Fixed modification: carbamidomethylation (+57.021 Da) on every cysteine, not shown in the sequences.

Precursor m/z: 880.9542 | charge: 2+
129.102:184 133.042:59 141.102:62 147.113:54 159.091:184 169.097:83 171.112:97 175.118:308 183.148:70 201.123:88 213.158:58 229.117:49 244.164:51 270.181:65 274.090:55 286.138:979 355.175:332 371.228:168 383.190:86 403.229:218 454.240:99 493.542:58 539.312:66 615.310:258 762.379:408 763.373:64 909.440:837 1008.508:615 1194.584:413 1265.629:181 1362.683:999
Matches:
  LGDLPAWVFFPDVER (0.99)
Monoisotopic mass: 1759.8934 Da | Backbone bonds with an ion: 11 of 14 | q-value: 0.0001 | Measured neutral mass: 1759.894 Da
Peaks accounted for: 141.10: internal-PA-CO | 159.09: imm. W | 169.10: internal-PA | 171.11: b2 | 175.12: y1 | 201.12: internal-DL-CO | 229.12: internal-DL | 286.14: b3 | 355.18: internal-PAW | 383.19: internal-GDLP | 403.23: y3 | 454.24: internal-PAWV | 615.31: y5 | 762.38: y6 | 909.44: y7 | 1008.51: y8 | 1194.58: y9 | 1265.63: y10 | 1362.68: y11

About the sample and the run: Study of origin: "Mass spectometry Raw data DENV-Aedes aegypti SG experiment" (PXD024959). The study's record names Aedes aegypti and Dengue virus. The peptides result from digestion with trypsin.